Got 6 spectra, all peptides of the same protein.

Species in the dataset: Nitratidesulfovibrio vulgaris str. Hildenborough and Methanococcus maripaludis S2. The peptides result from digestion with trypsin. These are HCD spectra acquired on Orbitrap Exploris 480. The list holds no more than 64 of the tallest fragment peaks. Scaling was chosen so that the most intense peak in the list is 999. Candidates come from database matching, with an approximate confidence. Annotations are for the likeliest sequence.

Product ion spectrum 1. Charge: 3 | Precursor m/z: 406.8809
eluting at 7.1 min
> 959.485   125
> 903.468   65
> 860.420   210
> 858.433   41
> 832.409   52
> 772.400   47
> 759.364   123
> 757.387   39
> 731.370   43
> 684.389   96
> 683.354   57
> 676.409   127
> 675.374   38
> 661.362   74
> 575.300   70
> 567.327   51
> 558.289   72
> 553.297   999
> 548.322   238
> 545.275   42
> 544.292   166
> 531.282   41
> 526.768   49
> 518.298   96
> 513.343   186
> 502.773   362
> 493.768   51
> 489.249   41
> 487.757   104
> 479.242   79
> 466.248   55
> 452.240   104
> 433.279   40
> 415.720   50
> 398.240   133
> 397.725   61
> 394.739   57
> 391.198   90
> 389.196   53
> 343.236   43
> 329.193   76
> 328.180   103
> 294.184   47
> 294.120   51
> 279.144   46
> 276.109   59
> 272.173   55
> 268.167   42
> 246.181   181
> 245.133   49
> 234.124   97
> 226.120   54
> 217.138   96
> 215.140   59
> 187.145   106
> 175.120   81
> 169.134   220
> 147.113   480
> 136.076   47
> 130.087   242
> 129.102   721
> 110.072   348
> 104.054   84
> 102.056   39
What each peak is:
ion	m/z
y1	147.113
y4	433.279
y6	661.362
y8	903.468
y8 2+	452.240
y9 2+	487.757
b2	245.133
y1-H2O	129.102
y1-NH3	130.087
y7-NH3	772.400
y9-NH3 2+	479.242
imm. M	104.054
Peptide matches: {"LMANQNNTGKK": 0.99}

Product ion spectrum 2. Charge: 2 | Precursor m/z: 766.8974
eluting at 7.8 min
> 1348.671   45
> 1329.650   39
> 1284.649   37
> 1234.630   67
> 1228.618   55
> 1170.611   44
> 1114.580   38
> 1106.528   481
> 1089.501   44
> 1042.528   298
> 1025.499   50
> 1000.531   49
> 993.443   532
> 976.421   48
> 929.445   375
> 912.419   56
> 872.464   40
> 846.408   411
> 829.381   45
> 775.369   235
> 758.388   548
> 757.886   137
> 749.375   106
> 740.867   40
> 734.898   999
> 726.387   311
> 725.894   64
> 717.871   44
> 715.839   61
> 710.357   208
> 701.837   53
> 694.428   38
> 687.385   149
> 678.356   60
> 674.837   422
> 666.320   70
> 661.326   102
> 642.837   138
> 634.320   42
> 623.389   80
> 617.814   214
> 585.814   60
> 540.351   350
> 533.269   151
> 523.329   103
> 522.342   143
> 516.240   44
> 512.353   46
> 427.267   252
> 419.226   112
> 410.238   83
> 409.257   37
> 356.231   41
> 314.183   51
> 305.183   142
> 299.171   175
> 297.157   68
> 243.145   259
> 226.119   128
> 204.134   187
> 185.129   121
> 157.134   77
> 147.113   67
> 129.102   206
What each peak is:
ion	m/z
y1	147.113
y2	204.134
y3	305.183
y4	419.226
y5	533.269
y6	661.326
y7	775.369
y8	846.408
y9	993.443
y10	1106.528
y11	1234.630
y11 2+	617.814
y12	1348.671
y12 2+	674.837
y13 2+	710.357
b2	185.129
b3	299.171
b4	427.267
b5	540.351
b6	687.385
b8	872.464
b9	1000.531
b10	1114.580
b11	1228.618
b12	1329.650
y1-H2O	129.102
y5-NH3	516.240
y8-NH3	829.381
y9-CH4SO	929.445
y9-NH3	976.421
y10-CH4SO	1042.528
y10-NH3	1089.501
y11-CH4SO 2+	585.814
y12-CH4SO 2+	642.837
y12-NH3 2+	666.320
y13-CH4SO 2+	678.356
y13-NH3 2+	701.837
b4-H2O	409.257
b4-NH3	410.238
b5-H2O	522.342
b5-NH3	523.329
b6-CH4SO	623.389
b7-CH4SO	694.428
a2	157.134
a5	512.353
parent-CH4SO 2+	734.898
parent-H2O 2+	757.886
parent-NH3 2+	758.388
int(NK)	243.145
int(ANK)	314.183
int(NKL)	356.231
Peptide matches: {"LANKLM[Oxidation]ANQNNTGK": 0.99}

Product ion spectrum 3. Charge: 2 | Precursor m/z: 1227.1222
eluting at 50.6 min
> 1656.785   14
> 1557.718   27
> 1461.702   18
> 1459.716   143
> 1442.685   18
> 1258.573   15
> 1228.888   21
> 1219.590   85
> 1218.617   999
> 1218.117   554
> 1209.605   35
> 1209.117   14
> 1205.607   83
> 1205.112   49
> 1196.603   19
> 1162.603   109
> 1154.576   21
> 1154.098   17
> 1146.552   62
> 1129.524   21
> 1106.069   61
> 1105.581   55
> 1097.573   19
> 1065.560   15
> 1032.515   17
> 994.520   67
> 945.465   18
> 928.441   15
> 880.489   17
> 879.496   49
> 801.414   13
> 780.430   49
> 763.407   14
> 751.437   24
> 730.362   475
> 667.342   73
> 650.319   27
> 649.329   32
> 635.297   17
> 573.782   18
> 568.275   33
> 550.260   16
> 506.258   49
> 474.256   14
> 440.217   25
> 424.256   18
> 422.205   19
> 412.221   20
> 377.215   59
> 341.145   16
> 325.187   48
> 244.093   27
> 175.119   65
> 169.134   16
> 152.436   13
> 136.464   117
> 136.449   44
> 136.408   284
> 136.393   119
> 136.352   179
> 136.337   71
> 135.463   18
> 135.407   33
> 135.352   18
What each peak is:
ion	m/z
y1	175.119
y3	377.215
y4	506.258
y5	635.297
y9	1032.515
y10	1146.552
y13	1459.716
y13 2+	730.362
y20 2+	1105.581
y21 2+	1162.603
b2	244.093
b3	341.145
b4	440.217
b5	568.275
b6	667.342
b7	780.430
b8	879.496
b9	994.520
b10	1065.560
y8-NH3	928.441
y10-NH3	1129.524
y11-NH3	1258.573
y13-NH3	1442.685
y14-NH3	1557.718
y15-NH3	1656.785
b4-H2O	422.205
b5-H2O	550.260
b6-H2O	649.329
b6-NH3	650.319
b7-NH3	763.407
a4	412.221
parent-H2O 2+	1218.117
parent-NH3 2+	1218.617
int(PVQ)	325.187
int(PVQV)	424.256
Peptide matches: {"ENPVQVLVDALENSGPREETTR": 0.99}

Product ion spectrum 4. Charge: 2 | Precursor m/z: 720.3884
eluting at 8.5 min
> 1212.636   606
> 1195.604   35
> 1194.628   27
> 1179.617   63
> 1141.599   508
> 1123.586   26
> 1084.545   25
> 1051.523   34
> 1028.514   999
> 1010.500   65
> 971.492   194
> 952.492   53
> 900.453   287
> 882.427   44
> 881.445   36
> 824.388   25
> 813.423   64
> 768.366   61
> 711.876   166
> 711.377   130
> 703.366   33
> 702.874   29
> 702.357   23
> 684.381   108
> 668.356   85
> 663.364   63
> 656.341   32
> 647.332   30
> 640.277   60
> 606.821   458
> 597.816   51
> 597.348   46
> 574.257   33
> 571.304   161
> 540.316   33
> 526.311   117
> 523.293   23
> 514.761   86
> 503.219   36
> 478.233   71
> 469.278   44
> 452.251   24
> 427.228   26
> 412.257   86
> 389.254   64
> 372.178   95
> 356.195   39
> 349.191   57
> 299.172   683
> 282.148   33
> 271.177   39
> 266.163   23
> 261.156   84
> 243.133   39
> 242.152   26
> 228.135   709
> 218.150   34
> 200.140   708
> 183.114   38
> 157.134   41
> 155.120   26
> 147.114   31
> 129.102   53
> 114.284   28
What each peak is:
ion	m/z
y1	147.114
y2	261.156
y3	389.254
y4	526.311
y5	597.348
y6	684.381
y7	813.423
y8	900.453
y9	971.492
y10	1028.514
y10 2+	514.761
y11	1141.599
y11 2+	571.304
y12	1212.636
y12 2+	606.821
y13 2+	663.364
b2	228.135
b3	299.172
b4	412.257
b5	469.278
b6	540.316
b11	1051.523
b12	1179.617
b13 2+	647.332
y1-H2O	129.102
y10-H2O	1010.500
y11-H2O	1123.586
y12-H2O	1194.628
y12-NH3	1195.604
y12-H2O 2+	597.816
b3-NH3	282.148
b5-NH3	452.251
b6-NH3	523.293
a2	200.140
a3	271.177
parent-H2O 2+	711.377
parent-NH3 2+	711.876
int(ALG)	242.152
int(HK)	266.163
Peptide matches: {"NIALGASESAHKNK": 0.99}

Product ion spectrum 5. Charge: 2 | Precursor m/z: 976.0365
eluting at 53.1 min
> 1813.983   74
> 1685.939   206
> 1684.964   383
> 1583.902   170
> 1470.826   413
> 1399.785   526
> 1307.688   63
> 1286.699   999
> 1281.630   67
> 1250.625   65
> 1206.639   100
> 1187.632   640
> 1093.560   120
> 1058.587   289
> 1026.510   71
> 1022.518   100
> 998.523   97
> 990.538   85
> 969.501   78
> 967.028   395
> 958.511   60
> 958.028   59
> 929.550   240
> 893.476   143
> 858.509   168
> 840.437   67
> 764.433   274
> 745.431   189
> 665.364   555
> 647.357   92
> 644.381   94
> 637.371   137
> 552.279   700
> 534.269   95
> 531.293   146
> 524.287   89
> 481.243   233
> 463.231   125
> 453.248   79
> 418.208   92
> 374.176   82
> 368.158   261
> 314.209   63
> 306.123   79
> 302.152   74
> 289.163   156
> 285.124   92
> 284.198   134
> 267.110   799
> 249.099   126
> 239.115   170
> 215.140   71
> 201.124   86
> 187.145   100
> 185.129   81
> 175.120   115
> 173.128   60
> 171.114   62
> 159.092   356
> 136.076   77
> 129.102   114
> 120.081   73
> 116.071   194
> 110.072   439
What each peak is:
ion	m/z
y1	175.120
y2	289.163
y3	418.208
y4	531.293
y5	644.381
y6	745.431
y7	858.509
y8	929.550
y9	1058.587
y10	1187.632
y11	1286.699
y12	1399.785
y13	1470.826
y14	1583.902
y15	1684.964
y16	1813.983
b2	267.110
b3	368.158
b4	481.243
b5	552.279
b6	665.364
b7	764.433
b8	893.476
b9	1022.518
b10	1093.560
b11	1206.639
b12	1307.688
b2-H2O	249.099
b4-H2O	463.231
b5-H2O	534.269
b6-H2O	647.357
a2	239.115
a4	453.248
a5	524.287
a6	637.371
parent-H2O 2+	967.028
int(LA)	185.129
int(TL-CO)	187.145
int(TL)	215.140
int(AIV)	284.198
imm. H	110.072
Peptide matches: {"HETLAIVEEALTIIENR": 0.99}

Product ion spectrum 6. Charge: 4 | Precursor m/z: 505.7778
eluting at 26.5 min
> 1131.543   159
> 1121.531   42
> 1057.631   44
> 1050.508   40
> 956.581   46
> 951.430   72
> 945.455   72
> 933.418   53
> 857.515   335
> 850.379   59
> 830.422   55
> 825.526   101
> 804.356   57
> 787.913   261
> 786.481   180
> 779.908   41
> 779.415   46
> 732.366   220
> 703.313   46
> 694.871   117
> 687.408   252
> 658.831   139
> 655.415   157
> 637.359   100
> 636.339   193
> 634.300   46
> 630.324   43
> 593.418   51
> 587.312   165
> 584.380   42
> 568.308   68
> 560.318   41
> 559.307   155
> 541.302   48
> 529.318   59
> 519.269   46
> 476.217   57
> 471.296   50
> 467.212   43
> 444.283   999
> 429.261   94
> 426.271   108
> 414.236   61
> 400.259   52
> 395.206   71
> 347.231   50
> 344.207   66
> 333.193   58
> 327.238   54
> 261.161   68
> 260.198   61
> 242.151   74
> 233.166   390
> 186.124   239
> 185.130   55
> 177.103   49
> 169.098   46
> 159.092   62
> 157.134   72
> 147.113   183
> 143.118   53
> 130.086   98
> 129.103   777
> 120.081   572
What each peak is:
ion	m/z
y1	147.113
y2	260.198
y3	347.231
y4	444.283
y5	559.307
y6	687.408
y6 2+	344.207
y7	786.481
y8	857.515
y8 2+	429.261
y9	956.581
y10	1057.631
y10 2+	529.318
y12 2+	637.359
y13 2+	694.871
y14 2+	787.913
y15 3+	568.308
y16 3+	587.312
y17 3+	636.339
b2	261.161
y1-H2O	129.103
y1-NH3	130.086
y4-H2O	426.271
y5-H2O	541.302
b8-H2O	945.455
b12-NH3 2+	658.831
b14-H2O 2+	779.908
a2	233.166
int(GK)	186.124
int(FGK)	333.193
int(AVKD)	414.236
imm. F	120.081
imm. W	159.092
Peptide matches: {"LFGKWDSETVAVKDPSLK": 0.99}
Probably mixed in: LAGIALAPVGK (2+), giving b2 185.130, b3 242.151, y4 400.259, y5 471.296, y6 584.380, y7 655.415, y9 825.526

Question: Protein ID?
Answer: Small ribosomal subunit protein uS7 (rps7, Q6LXI3, Methanococcus maripaludis).

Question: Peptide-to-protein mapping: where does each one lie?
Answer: LFGKWDSETVAVKDPSLK (5-22), LANKLMANQNNTGK (55-68), LMANQNNTGKK (59-69), HETLAIVEEALTIIENR (70-86), ENPVQVLVDALENSGPREETTR (89-110), NIALGASESAHKNK (136-149).

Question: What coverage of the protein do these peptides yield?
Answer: 86 of 188 amino acid residues (46%).